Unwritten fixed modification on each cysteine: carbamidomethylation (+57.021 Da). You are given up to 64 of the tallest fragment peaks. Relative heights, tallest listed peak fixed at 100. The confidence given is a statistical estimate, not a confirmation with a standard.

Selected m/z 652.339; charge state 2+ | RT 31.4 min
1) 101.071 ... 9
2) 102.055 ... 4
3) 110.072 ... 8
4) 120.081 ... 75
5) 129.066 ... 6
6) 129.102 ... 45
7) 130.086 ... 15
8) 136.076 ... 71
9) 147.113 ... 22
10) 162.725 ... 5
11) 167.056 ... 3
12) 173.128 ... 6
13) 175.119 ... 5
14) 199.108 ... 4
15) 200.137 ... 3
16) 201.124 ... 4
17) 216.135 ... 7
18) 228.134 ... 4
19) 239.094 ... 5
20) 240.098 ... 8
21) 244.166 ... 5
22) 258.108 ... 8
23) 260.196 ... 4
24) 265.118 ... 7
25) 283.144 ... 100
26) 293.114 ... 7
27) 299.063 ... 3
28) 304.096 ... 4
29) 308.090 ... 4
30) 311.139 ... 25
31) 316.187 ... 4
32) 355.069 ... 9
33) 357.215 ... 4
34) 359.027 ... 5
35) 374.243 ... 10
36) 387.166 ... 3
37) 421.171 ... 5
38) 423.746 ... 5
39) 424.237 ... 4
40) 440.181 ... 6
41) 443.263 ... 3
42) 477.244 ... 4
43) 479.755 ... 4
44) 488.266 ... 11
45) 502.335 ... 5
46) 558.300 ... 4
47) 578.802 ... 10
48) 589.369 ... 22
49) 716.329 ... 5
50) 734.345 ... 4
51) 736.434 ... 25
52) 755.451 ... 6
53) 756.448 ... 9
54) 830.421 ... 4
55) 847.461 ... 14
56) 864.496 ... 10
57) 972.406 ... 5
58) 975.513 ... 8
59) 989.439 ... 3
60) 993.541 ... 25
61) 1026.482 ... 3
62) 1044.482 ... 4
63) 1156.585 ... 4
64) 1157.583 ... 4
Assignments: [(283.144, "a2"), (120.081, "immonium F"), (136.076, "immonium Y"), (129.102, "y1-H2O"), (993.541, "y8"), (736.434, "y6"), (311.139, "b2"), (147.113, "y1"), (589.369, "y5"), (130.086, "y1-NH3"), (847.461, "y7-NH3"), (488.266, "y8-H2O++"), (864.496, "y7"), (578.802, "y9++"), (374.243, "y3"), (101.071, "immonium Q"), (975.513, "y8-H2O"), (240.098, "internal EQ-H2O"), (258.108, "internal EQ"), (293.114, "internal YE"), (265.118, "internal YE-CO"), (216.135, "internal SK"), (440.181, "b3"), (423.746, "y7-H2O++"), (502.335, "y4"), (421.171, "internal YEQ"), (102.055, "immonium E"), (1044.482, "b8"), (260.196, "y2"), (1157.583, "b9"), (477.244, "internal FSKN"), (1156.585, "y9"), (357.215, "y3-NH3"), (228.134, "internal NI"), (424.237, "y7-NH3++"), (443.263, "internal SKNI"), (1026.482, "b8-H2O")]
Suggested sequence: FYEQFSKNIK 0.99
Modified residues: none | Elemental formula: C62H90N14O17 | Explained intensity: 82% | Protein's organism: Homo sapiens

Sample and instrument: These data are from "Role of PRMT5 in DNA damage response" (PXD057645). The sample was prepared from Homo sapiens. Protein reduced with 5 mM TCEP, alkylated with 50 mM iodoacetamide, trypsin digested (1:50, 16 h, 37 °C), C18 desalted, resuspended in 2% acetonitrile/0.1% formic acid; LC-MS/MS on Orbitrap Exploris 240. The sample: treatment: untreated. Digestion enzyme: trypsin. Which instrument and fragmentation? Orbitrap Exploris 240 and HCD.